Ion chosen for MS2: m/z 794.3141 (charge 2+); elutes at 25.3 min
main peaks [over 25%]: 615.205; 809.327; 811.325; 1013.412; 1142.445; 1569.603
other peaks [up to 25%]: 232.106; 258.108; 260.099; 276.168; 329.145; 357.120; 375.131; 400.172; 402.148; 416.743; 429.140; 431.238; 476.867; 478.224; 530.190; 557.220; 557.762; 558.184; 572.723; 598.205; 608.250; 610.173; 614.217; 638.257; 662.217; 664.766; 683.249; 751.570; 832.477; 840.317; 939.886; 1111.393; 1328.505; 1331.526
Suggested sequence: QMDAEGFGNC[Carbamidomethyl]SDTR [secure]
PTMs: carbamidomethylation on C10
Precursor error: +3.0 ppm
Bond coverage: 8 of 13
Residues whose order the peaks leave open: Q1-M2, G6-F7, G8-N9, S11-D12, T13-R14
Peaks accounted for: y9 = 1013.41, y7 = 809.33, b6-NH3 = 615.21, y10 = 1142.45, b5-NH3 = 558.18, b3-H2O = 357.12, y12^2 = 664.77, y2 = 276.17, internal AEG = 258.11, y5 = 638.26, b3 = 375.13, y12 = 1328.51, b4-NH3 = 429.14, b6-H2O = 614.22, y4 = 478.22

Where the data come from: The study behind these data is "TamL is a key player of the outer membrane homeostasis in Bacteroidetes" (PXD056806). Source organism: Flavobacterium johnsoniae. Conditions of this sample: medium: CYE medium. Cleavage enzyme: trypsin. Measured on timsTOF Pro.